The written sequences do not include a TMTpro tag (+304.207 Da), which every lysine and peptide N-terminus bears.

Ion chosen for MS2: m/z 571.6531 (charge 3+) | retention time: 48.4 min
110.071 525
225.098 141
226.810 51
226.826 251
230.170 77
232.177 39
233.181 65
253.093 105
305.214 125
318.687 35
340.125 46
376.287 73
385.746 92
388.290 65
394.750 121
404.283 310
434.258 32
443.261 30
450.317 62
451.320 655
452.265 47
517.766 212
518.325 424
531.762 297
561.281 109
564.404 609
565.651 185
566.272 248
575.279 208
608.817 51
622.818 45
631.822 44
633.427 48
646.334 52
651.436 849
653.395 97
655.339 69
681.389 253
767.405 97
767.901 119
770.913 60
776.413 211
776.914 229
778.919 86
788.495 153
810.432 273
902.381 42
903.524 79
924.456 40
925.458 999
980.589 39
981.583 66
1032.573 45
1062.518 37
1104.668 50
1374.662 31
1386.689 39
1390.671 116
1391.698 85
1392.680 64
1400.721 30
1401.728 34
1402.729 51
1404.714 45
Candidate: VNYEDHSLK (confidence 0.99)
Error: -0.9 ppm; Explained intensity: 74%; Cleavages seen: 8 of 8; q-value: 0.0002; Taxon: Bdellovibrio bacteriovorus; Measured neutral mass: 1711.937 Da; Residues the ladder does not order: none
Peaks accounted for: y_1 +K (451.32), y_2 +L (564.40), y_3 +S (651.44), y_4 +H (788.50), y_4 2+ (394.75), y_5 +D (903.52), y_5 2+ (452.27), y_6 +E (1032.57), y_8 2+ +NY (655.34), b_1 +V (404.28), b_2 +N (518.33), b_3 +Y (681.39), b_4 +E (810.43), b_5 +D (925.46), b_6 +H (1062.52), b_6 2+ (531.76), b_7 2+ +S (575.28), b_8 2+ +L (631.82), y_3-H2O (633.43), y_4-H2O 2+ (385.75), y_5-H2O 2+ (443.26), y_8-H2O 2+ (646.33), b_7-H2O 2+ (566.27), b_8-H2O 2+ (622.82), a_1 (376.29), a_3 (653.40), parent-H2O 3+ (565.65), int(HS) (225.10), int(DH) (253.09), int(DHS) (340.13), imm. H (110.07), cleaved tag (305.21)

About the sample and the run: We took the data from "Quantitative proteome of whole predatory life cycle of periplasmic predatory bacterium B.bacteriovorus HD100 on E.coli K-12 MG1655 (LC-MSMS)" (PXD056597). The material is from Bdellovibrio bacteriovorus HD100. Enzyme: trypsin. What were the spectra measured on? Orbitrap Fusion Lumos.